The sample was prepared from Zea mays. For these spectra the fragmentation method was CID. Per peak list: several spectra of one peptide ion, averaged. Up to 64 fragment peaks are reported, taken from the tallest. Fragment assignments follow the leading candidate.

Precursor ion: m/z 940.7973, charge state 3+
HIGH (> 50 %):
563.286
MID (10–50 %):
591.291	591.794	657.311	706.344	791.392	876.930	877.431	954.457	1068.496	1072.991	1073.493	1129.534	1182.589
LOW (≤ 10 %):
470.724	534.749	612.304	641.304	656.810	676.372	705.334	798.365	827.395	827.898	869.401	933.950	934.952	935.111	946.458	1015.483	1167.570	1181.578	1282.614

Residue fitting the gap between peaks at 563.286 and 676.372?
The spacing of 113.086 matches leucine or isoleucine (L/I), whose residue mass is 113.084.

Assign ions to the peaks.
470.724 [b9^2+] | 534.749 [b10^2+] | 563.286 [y4] | 591.291 [b11^2+] | 591.794 [b11^2+ M+1] | 612.304 [b5] | 641.304 [y10^2+] | 656.810 [b12^2+] | 657.311 [b12^2+ M+1] | 676.372 [y5] | 705.334 [y11^2+] | 706.344 [b13^2+] | 791.392 [y6] | 798.365 [b7] | 827.395 [b15^2+] | 827.898 [b15^2+ M+1] | 869.401 [b8] | 876.930 [b16^2+] | 877.431 [b16^2+ M+1] | 933.950 [b17^2+] | 935.111 [precursor-NH3^3+] | 954.457 [y7] | 1015.483 [b18^2+] | 1068.496 [b10] | 1072.991 [b19^2+] | 1073.493 [b19^2+ M+1] | 1129.534 [b20^2+] | 1167.570 [y9] | 1181.578 [b11] | 1182.589 [b11 M+1]

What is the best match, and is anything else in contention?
{"DHVFLGEAAQIMVQNVNYDIPYQR": "almost certain, 99%"}

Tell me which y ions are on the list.
y4, y5, y6, y7, y9, y10 and y11.